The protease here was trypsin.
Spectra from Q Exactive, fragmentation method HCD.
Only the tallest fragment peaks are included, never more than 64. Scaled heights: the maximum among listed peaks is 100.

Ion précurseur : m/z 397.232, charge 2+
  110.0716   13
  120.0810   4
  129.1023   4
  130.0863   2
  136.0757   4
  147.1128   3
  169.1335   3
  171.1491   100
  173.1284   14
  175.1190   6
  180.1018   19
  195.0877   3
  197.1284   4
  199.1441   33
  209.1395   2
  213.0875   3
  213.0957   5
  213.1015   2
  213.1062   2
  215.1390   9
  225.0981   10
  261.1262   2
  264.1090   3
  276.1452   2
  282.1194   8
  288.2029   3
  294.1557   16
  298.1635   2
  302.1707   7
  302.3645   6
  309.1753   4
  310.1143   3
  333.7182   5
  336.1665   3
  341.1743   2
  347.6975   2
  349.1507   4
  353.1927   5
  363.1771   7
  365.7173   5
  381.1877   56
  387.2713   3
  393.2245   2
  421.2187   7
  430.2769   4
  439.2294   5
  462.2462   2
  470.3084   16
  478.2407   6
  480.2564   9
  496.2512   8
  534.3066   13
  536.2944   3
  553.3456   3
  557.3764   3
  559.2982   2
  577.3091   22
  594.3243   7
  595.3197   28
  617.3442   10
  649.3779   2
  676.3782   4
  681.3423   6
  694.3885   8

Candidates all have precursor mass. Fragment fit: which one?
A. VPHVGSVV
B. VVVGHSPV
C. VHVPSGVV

Answer B: VVVGHSPV. The number of matched b and y ions is 5 for A, 10 for B and 4 for C.

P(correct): 99%
Peaks accounted for: Imm-H = 110.0716; a2 = 171.1491; int. GH = 195.0877; y2-H2O = 197.1284; b2 = 199.1441; y2 = 215.1390; int. HS = 225.0981; int. GHS-H2O = 264.1090; int. GHS = 282.1194; int. VGH = 294.1557; y6^2+ = 298.1635; y3 = 302.1707; y7^2+ = 347.6975; int. VGHS = 381.1877; int. VVGH = 393.2245; y4-H2O = 421.2187; y4 = 439.2294; y5-H2O = 478.2407; y5 = 496.2512; y6-H2O = 577.3091; y6 = 595.3197; b7 = 676.3782; y7 = 694.3885